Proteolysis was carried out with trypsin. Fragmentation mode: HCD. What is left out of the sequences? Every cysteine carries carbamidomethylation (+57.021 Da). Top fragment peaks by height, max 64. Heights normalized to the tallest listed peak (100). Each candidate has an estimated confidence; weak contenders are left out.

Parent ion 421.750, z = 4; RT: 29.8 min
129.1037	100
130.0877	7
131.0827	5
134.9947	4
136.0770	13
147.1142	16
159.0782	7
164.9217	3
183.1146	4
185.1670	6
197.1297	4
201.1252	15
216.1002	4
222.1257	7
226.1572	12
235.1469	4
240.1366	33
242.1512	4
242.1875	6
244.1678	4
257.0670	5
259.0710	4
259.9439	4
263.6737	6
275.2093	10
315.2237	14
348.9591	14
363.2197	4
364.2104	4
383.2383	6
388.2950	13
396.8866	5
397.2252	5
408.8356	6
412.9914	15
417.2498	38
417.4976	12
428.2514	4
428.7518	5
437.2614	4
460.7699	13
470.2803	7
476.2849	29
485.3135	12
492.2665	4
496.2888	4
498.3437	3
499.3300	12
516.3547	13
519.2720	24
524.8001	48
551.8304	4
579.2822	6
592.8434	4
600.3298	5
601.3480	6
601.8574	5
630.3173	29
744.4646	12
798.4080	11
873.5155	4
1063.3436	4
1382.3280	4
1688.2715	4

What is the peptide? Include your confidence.
EKPKTNIEDLQIKK
Est. probability: 99%
Also possible: n/a

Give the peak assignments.
129.1037 [y1-18], 130.0877 [y1-17], 147.1142 [y1], 240.1366 [b2-18], 242.1512 [b4^2], 275.2093 [y2], 315.2237 [y5^2], 388.2950 [y3], 417.2498 [prec-18^4], 417.4976 [prec-17^4], 428.2514 [y7-18^2], 437.2614 [y7^2], 476.2849 [y12^3], 498.3437 [y4-18], 499.3300 [y4-17], 516.3547 [y4], 519.2720 [b9-18^2], 601.3480 [y10^2], 744.4646 [y6], 873.5155 [y7]

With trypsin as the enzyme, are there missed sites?
Total missed: 2 (after K4 and K13).